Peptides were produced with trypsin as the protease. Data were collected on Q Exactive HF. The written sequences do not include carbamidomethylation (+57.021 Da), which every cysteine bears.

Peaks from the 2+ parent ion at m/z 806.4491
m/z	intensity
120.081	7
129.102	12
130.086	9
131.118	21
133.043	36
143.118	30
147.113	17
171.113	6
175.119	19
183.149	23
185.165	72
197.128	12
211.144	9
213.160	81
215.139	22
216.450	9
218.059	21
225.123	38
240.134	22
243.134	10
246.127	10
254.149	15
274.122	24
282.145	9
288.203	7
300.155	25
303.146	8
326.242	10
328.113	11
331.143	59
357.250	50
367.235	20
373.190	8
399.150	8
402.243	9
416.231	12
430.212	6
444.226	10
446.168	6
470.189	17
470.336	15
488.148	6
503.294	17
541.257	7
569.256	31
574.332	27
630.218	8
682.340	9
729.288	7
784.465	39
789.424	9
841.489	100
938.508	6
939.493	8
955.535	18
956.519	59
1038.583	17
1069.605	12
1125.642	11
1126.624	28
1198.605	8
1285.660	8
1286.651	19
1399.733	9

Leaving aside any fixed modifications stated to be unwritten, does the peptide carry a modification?
Yes, deamidation on N7.

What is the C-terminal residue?
R = arginine.

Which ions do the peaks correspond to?
y1 +R: 175.119
y2 +I: 288.203
y3 +N: 402.243
y4 +T: 503.294
y5 +A: 574.332
y7 +PI: 784.465
y8 +G: 841.489
y9 +N[+0.9840]: 956.519
y10 +L: 1069.605
y11 +G: 1126.624
y12 +C: 1286.651
y13 +L: 1399.733
b2 +IV: 213.160
b3 +L: 326.242
y9-18: 938.508
y9-17: 939.493
a2: 185.165
GL-28 internal: 143.118
GL internal: 171.113
PI-28 internal: 183.149
PI internal: 211.144
CG internal: 218.059
LC-28 internal: 246.127
LC internal: 274.122
LCG internal: 331.143
VLC internal: 373.190
VLCG internal: 430.212
LCGL internal: 444.226
CGLN[+0.9840] internal: 446.168
immonium C(cam): 133.043

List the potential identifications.
IVLCGLN[+0.9840]GPIATNIR
Probability correct: 0.99
Close rivals: none close

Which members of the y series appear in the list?
y1, y2, y3, y4, y5, y7, y8, y9, y10, y11, y12 and y13.

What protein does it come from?
Eukaryotic translation initiation factor 5B (KXV57_009449, A0A8H4ICF4), residues 733 to 747.

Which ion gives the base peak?
That peak, m/z 841.489, is y8: the last 8 residues (GPIATNIR), charge 1+.